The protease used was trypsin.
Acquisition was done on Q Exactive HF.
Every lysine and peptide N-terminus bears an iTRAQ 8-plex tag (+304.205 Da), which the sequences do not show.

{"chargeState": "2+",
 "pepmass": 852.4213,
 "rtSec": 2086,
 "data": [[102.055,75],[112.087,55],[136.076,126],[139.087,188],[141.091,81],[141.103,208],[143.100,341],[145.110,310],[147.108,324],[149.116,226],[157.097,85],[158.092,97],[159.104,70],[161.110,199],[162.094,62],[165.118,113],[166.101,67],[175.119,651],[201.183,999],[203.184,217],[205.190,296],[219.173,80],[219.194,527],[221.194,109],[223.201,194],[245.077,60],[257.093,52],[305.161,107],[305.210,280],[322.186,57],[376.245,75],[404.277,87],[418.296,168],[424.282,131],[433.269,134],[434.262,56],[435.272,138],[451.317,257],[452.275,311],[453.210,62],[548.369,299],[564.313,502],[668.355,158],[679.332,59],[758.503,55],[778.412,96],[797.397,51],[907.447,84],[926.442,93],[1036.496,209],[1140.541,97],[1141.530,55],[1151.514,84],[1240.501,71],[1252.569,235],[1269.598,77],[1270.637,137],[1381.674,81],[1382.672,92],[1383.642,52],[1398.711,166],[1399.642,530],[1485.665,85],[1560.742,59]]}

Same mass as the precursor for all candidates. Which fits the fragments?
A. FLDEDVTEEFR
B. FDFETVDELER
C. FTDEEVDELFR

FTDEEVDELFR (C). Matching the b and y ions to the spectrum gives 5 for A, 3 for B and 17 for C.

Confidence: 99%
Identified fragments:
- 175.119: y1
- 564.313: y4
- 452.275: b1
- 305.210: intact tag
- 1252.569: y10
- 1036.496: y8
- 668.355: b3
- 435.272: y3
- 424.282: a1
- 305.161: y2-NH3
- 1140.541: b7
- 158.092: y1-NH3
- 778.412: y6
- 926.442: b5
- 1382.672: b9
- 907.447: y7
- 1151.514: y9
- 1269.598: b8
- 102.055: imm(E)
- 679.332: y5
- 322.186: y2
- 112.087: imm(R-NH3)
- 797.397: b4